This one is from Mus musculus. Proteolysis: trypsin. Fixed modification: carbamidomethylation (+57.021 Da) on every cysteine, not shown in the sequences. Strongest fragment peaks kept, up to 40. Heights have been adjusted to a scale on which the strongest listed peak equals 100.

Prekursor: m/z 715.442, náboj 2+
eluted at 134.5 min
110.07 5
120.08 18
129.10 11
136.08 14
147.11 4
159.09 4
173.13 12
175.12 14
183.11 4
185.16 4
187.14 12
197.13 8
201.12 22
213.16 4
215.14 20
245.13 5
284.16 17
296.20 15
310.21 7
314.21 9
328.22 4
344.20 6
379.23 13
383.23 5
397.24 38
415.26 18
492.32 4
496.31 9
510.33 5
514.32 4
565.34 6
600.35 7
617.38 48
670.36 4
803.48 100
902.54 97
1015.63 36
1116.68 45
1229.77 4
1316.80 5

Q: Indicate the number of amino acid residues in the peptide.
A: 13 residues in total.

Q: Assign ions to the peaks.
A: y1 +R (175.12) | y5 (617.38) | y7 +SV (803.48) | y8 +V (902.54) | y9 +L (1015.63) | y10 +T (1116.68) | y11 +I (1229.77) | y12 +S (1316.80) | b2 +IS (201.12) | b3 +I (314.21) | b4 +T (415.26) | y5-NH3 (600.35) | b2-H2O (183.11) | b3-H2O (296.20) | b4-H2O (397.24) | b5-H2O (510.33) | a2 (173.13) | LV-CO internal (185.16) | IT-CO internal (187.14) | VP internal (197.13) | LV internal (213.16) | IT internal (215.14) | PF internal (245.13) | SVP internal (284.16) | ITL-H2O internal (310.21) | ITL internal (328.22) | VPF internal (344.20) | VSVP internal (383.23) | immonium F (120.08)

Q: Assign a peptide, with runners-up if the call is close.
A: ISITLVSVPFVVR
Est. probability: 99%

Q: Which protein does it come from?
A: Protein FAM210B, mitochondrial (Fam210b, Q9D8B6), residues 163 to 175.